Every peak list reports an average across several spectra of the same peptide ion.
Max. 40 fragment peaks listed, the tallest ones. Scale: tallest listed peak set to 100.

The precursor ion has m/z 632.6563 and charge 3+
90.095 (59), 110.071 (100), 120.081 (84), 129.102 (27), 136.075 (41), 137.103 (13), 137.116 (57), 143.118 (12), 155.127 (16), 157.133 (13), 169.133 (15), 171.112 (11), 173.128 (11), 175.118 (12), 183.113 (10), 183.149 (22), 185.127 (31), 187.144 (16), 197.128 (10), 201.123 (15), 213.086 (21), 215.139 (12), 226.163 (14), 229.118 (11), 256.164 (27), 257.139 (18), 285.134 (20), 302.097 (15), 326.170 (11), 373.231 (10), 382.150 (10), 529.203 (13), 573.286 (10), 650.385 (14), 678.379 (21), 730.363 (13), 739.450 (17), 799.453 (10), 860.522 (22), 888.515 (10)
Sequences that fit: {"HFDEMK(+8.01)DVTIADLFAK(+8.01)": "90%"}
Mods: a heavy SILAC label on K6 and a heavy SILAC label on K16 | Elemental formula: C73[13C]12H130N16[15N]4O26S | Monoisotopic mass: 1894.9470 Da | Intensity explained: 39% | Taxon: Escherichia coli
Identified fragments:
110.071: immonium H
120.081: immonium F
137.116: y1-H2O
285.134: b2
257.139: a2
155.127: y1
226.163: y2
529.203: b4
373.231: y3
382.150: b3-H2O

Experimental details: The biological source of the sample is Escherichia coli. Fragmented using HCD.